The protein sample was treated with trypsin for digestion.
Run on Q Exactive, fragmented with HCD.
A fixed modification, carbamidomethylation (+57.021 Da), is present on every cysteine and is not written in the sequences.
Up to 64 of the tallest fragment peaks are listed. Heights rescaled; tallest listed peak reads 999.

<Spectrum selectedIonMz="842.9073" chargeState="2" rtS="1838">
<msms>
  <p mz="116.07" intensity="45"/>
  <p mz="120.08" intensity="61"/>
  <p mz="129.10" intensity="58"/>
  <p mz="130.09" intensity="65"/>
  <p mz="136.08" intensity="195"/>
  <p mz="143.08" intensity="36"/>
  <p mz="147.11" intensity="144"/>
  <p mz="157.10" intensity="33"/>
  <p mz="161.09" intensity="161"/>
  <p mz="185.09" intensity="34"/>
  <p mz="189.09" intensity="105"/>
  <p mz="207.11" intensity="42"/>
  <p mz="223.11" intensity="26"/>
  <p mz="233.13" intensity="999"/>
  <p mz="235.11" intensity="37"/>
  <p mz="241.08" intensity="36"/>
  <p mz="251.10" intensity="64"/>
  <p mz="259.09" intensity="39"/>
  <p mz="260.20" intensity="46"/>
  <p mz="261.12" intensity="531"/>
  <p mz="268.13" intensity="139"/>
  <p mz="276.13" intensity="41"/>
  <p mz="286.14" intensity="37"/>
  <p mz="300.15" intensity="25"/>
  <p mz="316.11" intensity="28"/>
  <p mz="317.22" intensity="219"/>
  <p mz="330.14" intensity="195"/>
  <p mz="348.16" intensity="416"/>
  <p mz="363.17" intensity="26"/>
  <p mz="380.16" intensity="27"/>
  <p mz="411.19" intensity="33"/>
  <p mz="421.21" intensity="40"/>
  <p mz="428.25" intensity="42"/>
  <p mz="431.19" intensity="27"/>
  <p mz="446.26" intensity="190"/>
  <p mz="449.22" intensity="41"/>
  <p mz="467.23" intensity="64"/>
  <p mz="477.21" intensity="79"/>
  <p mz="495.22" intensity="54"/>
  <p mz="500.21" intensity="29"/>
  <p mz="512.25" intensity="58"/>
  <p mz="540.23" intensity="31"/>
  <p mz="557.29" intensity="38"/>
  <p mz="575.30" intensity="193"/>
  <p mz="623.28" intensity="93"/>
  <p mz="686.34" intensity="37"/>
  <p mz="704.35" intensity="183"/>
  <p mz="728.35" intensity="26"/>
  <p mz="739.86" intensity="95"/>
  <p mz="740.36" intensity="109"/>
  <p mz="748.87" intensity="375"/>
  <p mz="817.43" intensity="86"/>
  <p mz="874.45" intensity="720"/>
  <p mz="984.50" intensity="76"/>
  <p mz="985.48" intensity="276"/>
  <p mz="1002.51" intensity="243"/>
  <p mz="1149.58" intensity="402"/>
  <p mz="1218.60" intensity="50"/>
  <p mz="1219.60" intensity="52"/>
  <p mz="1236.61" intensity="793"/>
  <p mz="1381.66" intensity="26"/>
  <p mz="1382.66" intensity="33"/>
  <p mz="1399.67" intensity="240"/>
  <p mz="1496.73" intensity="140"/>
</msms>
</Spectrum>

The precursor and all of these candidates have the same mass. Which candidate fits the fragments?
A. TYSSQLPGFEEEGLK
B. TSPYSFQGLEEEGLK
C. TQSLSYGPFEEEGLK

Answer: B
Matched fragment ions of the b and y series: 6 for A, 16 for B and 7 for C.

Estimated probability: 99%
Matched peaks:
| m/z | ion |
|---|---|
| 147.11 | y1 |
| 260.20 | y2 |
| 317.22 | y3 |
| 446.26 | y4 |
| 575.30 | y5 |
| 704.35 | y6 |
| 817.43 | y7 |
| 874.45 | y8 |
| 1002.51 | y9 |
| 1149.58 | y10 |
| 1236.61 | y11 |
| 1399.67 | y12 |
| 1496.73 | y13 |
| 748.87 | y13++ |
| 189.09 | b2 |
| 286.14 | b3 |
| 129.10 | y1-H2O |
| 130.09 | y1-NH3 |
| 428.25 | y4-H2O |
| 557.29 | y5-H2O |
| 686.34 | y6-H2O |
| 984.50 | y9-H2O |
| 985.48 | y9-NH3 |
| 1218.60 | y11-H2O |
| 1381.66 | y12-H2O |
| 739.86 | y13-H2O++ |
| 268.13 | b3-H2O |
| 431.19 | b4-H2O |
| 161.09 | a2 |
| 157.10 | SP-CO internal |
| 185.09 | SP internal |
| 207.11 | SF-CO internal |
| 223.11 | YS-CO internal |
| 233.13 | PY-CO internal |
| 235.11 | SF internal |
| 241.08 | EE-H2O internal |
| 251.10 | YS internal |
| 259.09 | EE internal |
| 261.12 | PY internal |
| 276.13 | FQ internal |
| 300.15 | GLE internal |
| 316.11 | EEG internal |
| 330.14 | SPY-H2O internal |
| 348.16 | SPY internal |
| 363.17 | SFQ internal |
| 495.22 | PYSF internal |
| 623.28 | PYSFQ internal |
| 120.08 | immonium F |
| 136.08 | immonium Y |
| 740.36 | y13-H2O++ isotope |
| 1219.60 | y11-H2O isotope |
| 1382.66 | y12-H2O isotope |